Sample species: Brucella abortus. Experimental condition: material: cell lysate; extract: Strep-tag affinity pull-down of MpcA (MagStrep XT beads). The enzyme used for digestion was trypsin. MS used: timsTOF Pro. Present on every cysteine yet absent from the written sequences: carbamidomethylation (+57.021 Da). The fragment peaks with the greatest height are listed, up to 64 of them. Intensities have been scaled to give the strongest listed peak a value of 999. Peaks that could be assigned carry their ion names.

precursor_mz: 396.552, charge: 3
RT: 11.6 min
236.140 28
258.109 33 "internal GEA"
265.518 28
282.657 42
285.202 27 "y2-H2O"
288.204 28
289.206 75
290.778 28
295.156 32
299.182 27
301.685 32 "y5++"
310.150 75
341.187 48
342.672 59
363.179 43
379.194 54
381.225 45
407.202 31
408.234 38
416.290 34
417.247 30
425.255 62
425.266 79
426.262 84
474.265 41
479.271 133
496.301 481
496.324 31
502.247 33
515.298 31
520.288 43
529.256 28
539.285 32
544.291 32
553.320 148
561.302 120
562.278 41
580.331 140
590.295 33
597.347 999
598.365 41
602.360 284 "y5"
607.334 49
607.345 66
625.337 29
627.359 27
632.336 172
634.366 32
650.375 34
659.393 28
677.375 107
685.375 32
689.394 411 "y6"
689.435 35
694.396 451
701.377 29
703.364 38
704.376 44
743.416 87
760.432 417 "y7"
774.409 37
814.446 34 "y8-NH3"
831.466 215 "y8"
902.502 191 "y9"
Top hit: VGEAAASGELRK [secure]
Mods: none; Formula: C49H86N16O18; Calculated mass: 1186.6306 Da; Share of listed intensity explained: 26%; Bonds covered: 5 of 11; Organism: Brucella abortus; Precursor neutral mass: 1186.634 Da